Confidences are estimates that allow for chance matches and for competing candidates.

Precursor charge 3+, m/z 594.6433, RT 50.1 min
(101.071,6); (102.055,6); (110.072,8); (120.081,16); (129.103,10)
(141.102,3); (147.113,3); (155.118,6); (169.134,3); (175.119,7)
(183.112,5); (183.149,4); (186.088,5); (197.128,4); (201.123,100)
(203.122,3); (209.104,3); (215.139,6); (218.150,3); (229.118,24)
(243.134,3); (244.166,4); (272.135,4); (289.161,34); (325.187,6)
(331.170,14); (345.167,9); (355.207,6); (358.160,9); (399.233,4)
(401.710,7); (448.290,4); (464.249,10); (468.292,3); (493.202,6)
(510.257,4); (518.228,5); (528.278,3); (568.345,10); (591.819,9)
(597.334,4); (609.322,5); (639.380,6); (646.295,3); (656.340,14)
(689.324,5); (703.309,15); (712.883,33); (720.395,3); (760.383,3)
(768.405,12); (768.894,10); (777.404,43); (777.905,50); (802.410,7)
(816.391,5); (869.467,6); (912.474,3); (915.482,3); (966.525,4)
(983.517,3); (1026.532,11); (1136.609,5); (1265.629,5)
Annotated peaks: y1 +R = 175.119; y2 +N = 289.161; y4 +ND = 518.228; y5 +Q = 646.295; y6 +G = 703.309; y7 +L = 816.391; y9 +PI = 1026.532; y10²⁺ +R = 591.819; y11²⁺ +E = 656.340; y12²⁺ +I = 712.883; y13²⁺ +E = 777.404; b2 +DL = 229.118; b3 +E = 358.160; b8 = 966.525; y2-NH3 = 272.135; y13-H2O²⁺ = 768.405; y13-NH3²⁺ = 768.894; a2 = 201.123; int GQ = 186.088; int LE-CO = 215.139; int LE = 243.134; int IER = 399.233; int EIER = 528.278; imm. Q = 101.071; imm. E = 102.055; y13²⁺+i = 777.905
Suggested sequence: DLEIERPILGQNDNR
Confidence: 99%
Calculated monoisotopic mass: 1780.9068 Da
Precursor mass error: +0.7 ppm
Share of listed intensity explained: 66%
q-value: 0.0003
Measured neutral mass: 1780.908 Da
Stretches of unproven order: D1-L2, P7-I8, N12-D13

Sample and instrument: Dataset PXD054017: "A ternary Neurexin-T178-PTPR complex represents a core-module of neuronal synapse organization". The study's record names Mus musculus and Rattus norvegicus. Digestion: trypsin.